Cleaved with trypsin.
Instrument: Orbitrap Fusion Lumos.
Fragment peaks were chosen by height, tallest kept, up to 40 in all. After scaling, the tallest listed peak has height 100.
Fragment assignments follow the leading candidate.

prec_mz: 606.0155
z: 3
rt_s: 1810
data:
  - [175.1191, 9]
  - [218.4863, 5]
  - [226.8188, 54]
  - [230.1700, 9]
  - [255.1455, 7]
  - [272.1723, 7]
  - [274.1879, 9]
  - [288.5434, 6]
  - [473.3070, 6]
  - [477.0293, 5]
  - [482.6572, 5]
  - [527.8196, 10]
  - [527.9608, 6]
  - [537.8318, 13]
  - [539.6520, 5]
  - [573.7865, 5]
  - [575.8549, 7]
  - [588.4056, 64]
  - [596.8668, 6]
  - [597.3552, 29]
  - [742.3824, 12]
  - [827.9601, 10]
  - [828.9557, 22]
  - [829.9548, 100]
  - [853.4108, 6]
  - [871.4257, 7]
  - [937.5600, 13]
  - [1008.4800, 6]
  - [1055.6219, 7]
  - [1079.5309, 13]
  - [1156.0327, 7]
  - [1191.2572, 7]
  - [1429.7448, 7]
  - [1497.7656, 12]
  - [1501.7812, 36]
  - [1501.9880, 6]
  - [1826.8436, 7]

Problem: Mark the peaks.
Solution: {"y1": 175.1191, "y2-17": 255.1455, "y2": 272.1723, "b3^2": 473.3070, "b4^2": 537.8318, "y6": 742.3824, "y7-18": 853.4108, "y7": 871.4257, "y8": 1008.4800, "y9": 1079.5309}

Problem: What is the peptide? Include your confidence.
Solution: [TMTpro]-K[TMTpro]AHQ[Deamidated]IENNPR
Conf.: almost certain, 99%
Alternatives: none

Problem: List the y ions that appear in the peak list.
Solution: y1, y2, y6, y7, y8 and y9.